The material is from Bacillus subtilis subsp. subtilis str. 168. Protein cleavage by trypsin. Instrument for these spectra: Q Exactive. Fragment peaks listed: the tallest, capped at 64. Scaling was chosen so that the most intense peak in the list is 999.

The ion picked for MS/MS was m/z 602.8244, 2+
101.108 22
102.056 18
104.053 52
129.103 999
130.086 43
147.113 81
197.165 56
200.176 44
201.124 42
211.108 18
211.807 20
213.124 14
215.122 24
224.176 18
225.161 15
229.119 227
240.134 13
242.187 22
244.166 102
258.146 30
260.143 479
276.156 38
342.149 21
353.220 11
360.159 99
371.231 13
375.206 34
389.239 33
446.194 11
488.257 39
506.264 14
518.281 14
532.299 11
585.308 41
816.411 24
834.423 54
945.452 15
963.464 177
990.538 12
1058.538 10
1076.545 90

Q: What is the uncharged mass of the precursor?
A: 1203.634 Da, where the mass equals 2 times (m/z − 1.00728).

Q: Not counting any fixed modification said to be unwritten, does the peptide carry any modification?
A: No.

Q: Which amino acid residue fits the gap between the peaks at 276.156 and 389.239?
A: gap=113.083; residue=leucine or isoleucine (L/I); residue mass=113.084

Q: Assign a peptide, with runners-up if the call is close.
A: KIESTQELEK (high)

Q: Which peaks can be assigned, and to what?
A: y1-18 (129.10), y8 (963.46), y9 (1076.55), y1 (147.11), y7 (834.42), y1-17 (130.09), y2 (276.16), y3 (389.24), y2-18 (258.15), b7 (816.41), b2 (242.19), a1 (101.11), Imm-E (102.06), b2-18 (224.18), y8-18 (945.45), b2-17 (225.16), y4 (518.28), b3 (371.23), b3-18 (353.22), b9 (1058.54)